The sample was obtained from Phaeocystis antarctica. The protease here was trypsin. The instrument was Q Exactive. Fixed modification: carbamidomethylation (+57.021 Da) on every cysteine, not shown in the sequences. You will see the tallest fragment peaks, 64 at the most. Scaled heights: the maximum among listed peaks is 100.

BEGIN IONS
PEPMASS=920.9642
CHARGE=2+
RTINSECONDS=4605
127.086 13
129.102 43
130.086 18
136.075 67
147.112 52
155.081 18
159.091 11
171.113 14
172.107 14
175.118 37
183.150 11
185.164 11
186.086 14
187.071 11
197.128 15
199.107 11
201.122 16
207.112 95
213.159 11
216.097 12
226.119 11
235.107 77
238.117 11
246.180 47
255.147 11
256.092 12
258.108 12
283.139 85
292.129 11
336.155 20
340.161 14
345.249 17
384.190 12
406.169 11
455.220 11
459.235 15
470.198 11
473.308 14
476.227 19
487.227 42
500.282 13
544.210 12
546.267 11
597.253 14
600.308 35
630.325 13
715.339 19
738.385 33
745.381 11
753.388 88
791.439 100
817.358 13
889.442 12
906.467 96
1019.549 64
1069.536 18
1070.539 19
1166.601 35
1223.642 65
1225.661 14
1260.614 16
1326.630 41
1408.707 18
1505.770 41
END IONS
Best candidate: AYTPGQGFIDGGGFQVVK
Certainty: near certain
Alternatives: none found
Mods: none
Formula: C85H125N21O25
Cleavages seen: 11 of 17
Taxon: Phaeocystis antarctica
Order taken from the database: A1-Y2, G5-Q6, G7-F8, G11-F14
Explained peaks:
ion	m/z
int. PG-CO	127.086
y1-H2O	129.102
y1-NH3	130.086
imm. Y	136.075
y1	147.112
int. PG	155.081
int. TP-CO	171.113
int. GQ	186.086
int. TP	199.107
a2	207.112
b2	235.107
y2	246.180
int. PGQ	283.139
b3	336.155
int. PGQG	340.161
y3	345.249
int. TPGQ	384.190
y4	473.308
int. PGQGF	487.227
int. PGQGFI	600.308
y15(2+)	753.388
y8	791.439
y9-NH3	889.442
y9	906.467
y10	1019.549
y12	1223.642
y14	1408.707
y15	1505.770